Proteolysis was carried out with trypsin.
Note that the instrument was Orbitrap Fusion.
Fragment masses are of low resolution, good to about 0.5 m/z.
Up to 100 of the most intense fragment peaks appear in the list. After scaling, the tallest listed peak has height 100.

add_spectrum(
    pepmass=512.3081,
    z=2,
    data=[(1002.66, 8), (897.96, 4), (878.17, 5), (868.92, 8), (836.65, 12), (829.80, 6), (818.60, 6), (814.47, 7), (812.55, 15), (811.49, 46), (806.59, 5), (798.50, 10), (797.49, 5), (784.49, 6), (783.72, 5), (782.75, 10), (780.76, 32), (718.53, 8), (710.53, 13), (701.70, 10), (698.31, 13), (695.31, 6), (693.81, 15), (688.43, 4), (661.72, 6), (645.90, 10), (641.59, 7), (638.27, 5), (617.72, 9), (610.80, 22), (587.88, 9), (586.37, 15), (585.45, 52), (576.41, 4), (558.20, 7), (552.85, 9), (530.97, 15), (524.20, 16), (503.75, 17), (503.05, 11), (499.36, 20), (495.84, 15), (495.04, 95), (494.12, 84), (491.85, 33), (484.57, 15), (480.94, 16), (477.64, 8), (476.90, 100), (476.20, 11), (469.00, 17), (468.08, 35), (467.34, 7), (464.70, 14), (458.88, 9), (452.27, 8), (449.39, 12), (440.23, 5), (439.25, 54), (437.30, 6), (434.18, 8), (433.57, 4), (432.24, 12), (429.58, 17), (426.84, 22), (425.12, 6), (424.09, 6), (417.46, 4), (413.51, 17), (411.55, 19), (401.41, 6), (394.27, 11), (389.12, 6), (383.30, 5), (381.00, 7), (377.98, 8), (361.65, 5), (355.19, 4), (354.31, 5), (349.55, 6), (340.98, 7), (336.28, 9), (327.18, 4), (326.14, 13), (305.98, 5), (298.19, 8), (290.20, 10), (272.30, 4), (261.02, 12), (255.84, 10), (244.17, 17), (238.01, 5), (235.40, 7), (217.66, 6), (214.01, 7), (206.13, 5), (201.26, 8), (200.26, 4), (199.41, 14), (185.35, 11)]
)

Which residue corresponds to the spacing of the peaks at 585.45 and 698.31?
Observed 112.86, residue mass 113.08, matched to leucine or isoleucine (L/I).

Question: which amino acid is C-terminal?
K, lysine.

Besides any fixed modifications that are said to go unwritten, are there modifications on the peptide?
The answer is no.

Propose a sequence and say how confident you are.
VLLLPEDPK
Conf.: 0.90
Not ruled out: -

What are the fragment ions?
244.17 [y_2] | 298.19 [a_3] | 326.14 [b_3] | 439.25 [b_4] | 440.23 [b_4 isotope] | 585.45 [y_5] | 586.37 [y_5 isotope] | 698.31 [y_6] | 811.49 [y_7] | 812.55 [y_7 isotope]

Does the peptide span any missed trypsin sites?
None present.

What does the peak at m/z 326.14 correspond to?
At m/z 326.14 the ion is b_3, which denotes the first 3 residues (VLL), charge 1+.

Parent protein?
Ferredoxin--NADP reductase, chloroplastic (KP509_14G009300, A0A8T2T7T7), residues 221 to 229; number of other genes with the same peptide: 2.